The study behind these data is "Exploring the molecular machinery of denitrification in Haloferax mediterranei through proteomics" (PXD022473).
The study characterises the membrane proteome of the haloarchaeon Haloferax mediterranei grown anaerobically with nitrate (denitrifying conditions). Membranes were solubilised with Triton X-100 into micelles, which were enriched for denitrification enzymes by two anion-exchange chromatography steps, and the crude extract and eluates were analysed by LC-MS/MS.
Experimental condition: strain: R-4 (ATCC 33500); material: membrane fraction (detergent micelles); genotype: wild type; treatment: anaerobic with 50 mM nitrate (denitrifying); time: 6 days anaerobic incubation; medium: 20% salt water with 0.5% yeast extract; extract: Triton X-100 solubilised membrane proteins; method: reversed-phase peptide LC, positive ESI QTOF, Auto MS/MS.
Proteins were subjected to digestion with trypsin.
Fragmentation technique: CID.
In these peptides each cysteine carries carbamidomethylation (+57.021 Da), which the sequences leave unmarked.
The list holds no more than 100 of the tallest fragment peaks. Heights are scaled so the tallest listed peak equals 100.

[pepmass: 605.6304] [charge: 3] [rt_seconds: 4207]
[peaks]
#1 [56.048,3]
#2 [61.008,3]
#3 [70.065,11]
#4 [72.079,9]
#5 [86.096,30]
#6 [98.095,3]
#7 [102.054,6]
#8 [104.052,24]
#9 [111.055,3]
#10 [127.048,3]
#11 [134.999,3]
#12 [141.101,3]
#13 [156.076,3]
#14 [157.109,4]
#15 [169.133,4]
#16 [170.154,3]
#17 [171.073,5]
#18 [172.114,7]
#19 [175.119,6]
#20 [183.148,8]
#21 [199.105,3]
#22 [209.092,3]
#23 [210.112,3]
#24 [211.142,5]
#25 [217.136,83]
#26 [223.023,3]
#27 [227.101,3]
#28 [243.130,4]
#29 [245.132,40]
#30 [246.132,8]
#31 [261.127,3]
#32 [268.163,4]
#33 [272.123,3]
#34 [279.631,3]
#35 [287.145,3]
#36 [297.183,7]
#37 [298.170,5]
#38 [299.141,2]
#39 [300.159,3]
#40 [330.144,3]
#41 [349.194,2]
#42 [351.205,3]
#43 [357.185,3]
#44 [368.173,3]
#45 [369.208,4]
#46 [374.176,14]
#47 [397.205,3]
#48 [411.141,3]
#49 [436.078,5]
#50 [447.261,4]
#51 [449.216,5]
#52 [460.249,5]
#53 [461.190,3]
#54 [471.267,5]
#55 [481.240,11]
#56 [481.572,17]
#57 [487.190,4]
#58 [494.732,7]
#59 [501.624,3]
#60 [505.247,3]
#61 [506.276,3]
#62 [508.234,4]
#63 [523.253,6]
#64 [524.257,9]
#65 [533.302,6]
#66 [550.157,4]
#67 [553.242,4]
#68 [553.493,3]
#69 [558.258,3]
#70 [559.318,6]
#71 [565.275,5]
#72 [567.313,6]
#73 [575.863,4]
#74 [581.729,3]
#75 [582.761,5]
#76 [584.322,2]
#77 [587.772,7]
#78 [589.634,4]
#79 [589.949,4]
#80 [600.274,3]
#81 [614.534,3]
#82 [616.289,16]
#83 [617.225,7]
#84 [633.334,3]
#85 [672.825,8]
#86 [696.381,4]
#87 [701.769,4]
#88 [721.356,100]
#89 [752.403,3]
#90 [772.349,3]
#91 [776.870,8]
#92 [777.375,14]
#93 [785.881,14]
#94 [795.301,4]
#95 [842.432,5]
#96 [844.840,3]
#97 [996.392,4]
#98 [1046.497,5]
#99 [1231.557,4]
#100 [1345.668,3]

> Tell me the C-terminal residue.
It is arginine (R).

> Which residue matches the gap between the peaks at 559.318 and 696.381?
The separation is 137.063, consistent with histidine (H) at residue mass 137.059.

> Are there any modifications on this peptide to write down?
Nope.

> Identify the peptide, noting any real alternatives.
MLEPLGEGYEHVIGDR
Estimated confidence: 99%
Lower-ranked matches: none

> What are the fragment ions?
175.119 is y1, 460.249 is y4, 559.318 is y5, 696.381 is y6, 523.253 is y9++, 587.772 is y10++, 1231.557 is y11, 616.289 is y11++, 672.825 is y12++, 721.356 is y13++, 481.240 is y13+++, 785.881 is y14++, 524.257 is y14+++, 842.432 is y15++, 245.132 is b2, 374.176 is b3, 584.322 is b5, 157.109 is y1-H2O, 330.144 is y3-NH3, 776.870 is y14-H2O++, 777.375 is y14-NH3++, 217.136 is a2, 183.148 is internal PL-CO, 209.092 is internal EP-H2O, 211.142 is internal PL, 227.101 is internal EP, 268.163 is internal PLG, 397.205 is internal EPLG, 487.190 is internal GYEH, 70.065 is imm(P), 72.079 is imm(V), 86.096 is imm(L/I), 102.054 is imm(E), 104.052 is imm(M), 481.572 is y13+++ isotope